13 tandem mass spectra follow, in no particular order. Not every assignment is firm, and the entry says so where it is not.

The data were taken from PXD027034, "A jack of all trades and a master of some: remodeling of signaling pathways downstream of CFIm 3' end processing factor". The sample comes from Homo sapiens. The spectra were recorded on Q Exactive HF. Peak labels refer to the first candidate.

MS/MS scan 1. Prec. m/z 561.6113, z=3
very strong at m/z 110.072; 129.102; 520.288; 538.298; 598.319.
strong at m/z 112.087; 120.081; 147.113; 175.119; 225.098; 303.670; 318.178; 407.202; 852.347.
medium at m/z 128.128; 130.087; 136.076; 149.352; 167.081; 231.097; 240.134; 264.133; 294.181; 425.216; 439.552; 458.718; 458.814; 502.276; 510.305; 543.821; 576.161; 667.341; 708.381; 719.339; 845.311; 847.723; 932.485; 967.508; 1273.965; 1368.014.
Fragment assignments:
- y1 +K, 147.113
- y5, 598.319
- y7 +SS(ph), 852.347
- b2 +HS, 225.098
- b4 +LS, 425.216
- b5 +I, 538.298
- b6^2 +P, 318.178
- y1-18, 129.102
- y1-17, 130.087
- y6-98, 667.341
- b4-18, 407.202
- b5-18, 520.288
- a5, 510.305
- int(PPV), 294.181
- imm H, 110.072
Proposed peptides:
- HSLSIPPVSS(ph)PPEQK: probable
- HSLSIPPVS(ph)SPPEQK: outside chance
The doubt is over which residue is modified.
PTMs: phosphorylation on S10
Protein: Centriole and centriolar satellite protein OFD1 (OFD1, O75665)
Protein's organism: Homo sapiens

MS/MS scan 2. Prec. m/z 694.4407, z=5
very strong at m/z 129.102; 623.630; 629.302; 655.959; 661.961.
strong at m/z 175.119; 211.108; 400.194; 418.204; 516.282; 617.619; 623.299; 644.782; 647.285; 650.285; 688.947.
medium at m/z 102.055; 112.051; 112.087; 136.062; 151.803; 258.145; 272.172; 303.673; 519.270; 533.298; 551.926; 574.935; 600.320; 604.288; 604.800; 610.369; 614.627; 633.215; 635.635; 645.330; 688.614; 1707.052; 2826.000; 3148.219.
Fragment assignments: no ion series assigned
Proposed peptides: unknown

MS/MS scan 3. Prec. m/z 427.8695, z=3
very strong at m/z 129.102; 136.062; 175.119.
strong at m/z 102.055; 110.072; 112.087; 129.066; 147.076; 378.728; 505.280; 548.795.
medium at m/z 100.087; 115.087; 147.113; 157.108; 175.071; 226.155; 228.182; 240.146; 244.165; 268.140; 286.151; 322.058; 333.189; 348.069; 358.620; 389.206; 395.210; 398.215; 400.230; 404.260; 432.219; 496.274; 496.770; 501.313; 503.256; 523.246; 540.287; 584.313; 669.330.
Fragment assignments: no ion series assigned
Proposed peptides: no confident match

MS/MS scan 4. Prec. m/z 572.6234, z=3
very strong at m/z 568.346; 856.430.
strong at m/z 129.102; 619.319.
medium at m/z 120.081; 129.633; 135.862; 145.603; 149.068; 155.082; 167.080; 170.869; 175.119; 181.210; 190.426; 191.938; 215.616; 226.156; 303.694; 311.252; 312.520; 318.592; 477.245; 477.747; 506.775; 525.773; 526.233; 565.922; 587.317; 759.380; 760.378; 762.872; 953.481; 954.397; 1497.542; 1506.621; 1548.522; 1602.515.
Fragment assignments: no ion series assigned
Proposed peptides: unknown

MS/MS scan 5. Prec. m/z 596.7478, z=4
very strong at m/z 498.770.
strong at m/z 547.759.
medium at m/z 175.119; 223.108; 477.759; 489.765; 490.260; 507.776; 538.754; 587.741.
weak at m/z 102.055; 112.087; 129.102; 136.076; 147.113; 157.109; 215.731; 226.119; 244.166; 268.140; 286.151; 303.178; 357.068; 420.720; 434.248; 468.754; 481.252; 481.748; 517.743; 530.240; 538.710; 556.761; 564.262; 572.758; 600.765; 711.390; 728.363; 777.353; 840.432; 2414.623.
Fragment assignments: no ion series assigned
Proposed peptides: no peptide assigned

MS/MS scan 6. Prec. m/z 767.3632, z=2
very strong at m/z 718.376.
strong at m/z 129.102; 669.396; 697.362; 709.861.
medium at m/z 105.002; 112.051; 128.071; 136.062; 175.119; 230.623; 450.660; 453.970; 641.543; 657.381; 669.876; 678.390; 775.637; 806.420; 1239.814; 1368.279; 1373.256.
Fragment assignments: no ion series assigned
Proposed peptides: no reliable match

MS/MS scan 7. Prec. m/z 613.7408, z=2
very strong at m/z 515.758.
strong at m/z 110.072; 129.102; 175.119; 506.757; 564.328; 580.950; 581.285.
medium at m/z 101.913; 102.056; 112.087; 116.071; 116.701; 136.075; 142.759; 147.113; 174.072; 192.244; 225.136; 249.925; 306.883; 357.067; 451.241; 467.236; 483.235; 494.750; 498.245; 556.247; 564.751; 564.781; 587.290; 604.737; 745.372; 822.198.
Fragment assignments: no ion series assigned
Proposed peptides: unidentified

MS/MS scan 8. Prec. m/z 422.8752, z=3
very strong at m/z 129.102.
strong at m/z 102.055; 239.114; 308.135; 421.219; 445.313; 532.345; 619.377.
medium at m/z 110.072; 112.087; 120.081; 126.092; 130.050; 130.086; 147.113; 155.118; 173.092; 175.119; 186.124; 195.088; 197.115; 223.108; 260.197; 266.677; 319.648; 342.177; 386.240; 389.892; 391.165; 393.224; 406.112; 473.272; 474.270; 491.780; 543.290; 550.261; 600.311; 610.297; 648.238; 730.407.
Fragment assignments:
- y1 +K, 147.113
- y2 +L, 260.197
- y4 +GK, 445.313
- y5 +S, 532.345
- y5^2, 266.677
- y6 +S, 619.377
- b2 +TH, 239.114
- b3 +S(ph), 406.112
- b5 +IE, 648.238
- y1-18, 129.102
- y1-17, 130.086
- y7-18, 730.407
- b3-98, 308.135
- b4-98, 421.219
- b5-98, 550.261
- int(GK), 186.124
- int(SGKL), 386.240
- imm E, 102.055
- imm H, 110.072
Proposed peptides:
- THS(ph)IESSGKLK: probable
- T(ph)HSIESSGKLK: outside chance
The doubt is over which residue is modified.
PTMs: phosphorylation on S3
Protein: Dual specificity mitogen-activated protein kinase kinase 4 (MAP2K4, P45985)
Protein's organism: Homo sapiens

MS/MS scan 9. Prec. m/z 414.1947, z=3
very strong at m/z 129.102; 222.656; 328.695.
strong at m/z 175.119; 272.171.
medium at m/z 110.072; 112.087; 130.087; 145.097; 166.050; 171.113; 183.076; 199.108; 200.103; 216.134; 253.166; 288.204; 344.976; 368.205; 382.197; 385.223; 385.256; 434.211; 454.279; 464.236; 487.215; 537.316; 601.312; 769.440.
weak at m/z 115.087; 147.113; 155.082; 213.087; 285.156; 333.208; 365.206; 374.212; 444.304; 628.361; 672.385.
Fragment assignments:
- y1 +R, 175.119
- y3 +LR, 444.304
- y3^2, 222.656
- y5^2 +PD, 328.695
- b2 +SK, 216.134
- y8-98^2, 464.236
- b2-17, 199.108
- b3-98, 285.156
- b5-98, 487.215
- int(DP), 213.087
- int(DLR), 385.223
- imm R-17, 112.087
Proposed peptides:
- SKS(ph)SDPDLRR: favoured
- SKSS(ph)DPDLRR: outside chance
The doubt is over which residue is modified.
Protein: Zinc finger C3H1 domain-containing protein (ZFC3H1, O60293)
Protein's organism: Homo sapiens

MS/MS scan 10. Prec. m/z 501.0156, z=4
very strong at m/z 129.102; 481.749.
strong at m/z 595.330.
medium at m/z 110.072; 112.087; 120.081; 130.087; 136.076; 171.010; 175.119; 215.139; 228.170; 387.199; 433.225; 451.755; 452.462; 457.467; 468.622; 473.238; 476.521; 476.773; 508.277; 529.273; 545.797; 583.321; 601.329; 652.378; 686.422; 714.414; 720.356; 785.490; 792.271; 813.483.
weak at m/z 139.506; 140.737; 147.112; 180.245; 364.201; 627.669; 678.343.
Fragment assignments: no ion series assigned
Proposed peptides: none found

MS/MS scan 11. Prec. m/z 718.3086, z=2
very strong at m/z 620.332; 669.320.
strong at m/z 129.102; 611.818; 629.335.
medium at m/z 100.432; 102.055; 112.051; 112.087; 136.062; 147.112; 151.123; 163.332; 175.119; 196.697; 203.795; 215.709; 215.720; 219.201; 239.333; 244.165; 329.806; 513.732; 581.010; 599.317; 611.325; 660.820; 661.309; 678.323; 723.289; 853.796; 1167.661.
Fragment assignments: no ion series assigned
Proposed peptides: unknown

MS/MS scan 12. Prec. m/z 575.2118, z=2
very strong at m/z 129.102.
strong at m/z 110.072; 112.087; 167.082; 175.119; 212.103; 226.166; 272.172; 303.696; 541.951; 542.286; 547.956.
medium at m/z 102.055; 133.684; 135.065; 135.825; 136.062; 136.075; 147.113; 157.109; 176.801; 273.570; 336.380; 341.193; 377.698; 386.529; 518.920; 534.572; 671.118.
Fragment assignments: no ion series assigned
Proposed peptides: no reliable match

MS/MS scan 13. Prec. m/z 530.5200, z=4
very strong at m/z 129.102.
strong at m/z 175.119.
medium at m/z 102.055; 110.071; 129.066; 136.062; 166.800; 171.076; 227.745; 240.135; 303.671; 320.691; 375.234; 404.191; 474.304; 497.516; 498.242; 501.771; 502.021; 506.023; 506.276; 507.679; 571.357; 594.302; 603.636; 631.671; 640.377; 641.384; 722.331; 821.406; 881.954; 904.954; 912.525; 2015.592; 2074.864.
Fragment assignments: no ion series assigned
Proposed peptides: unidentified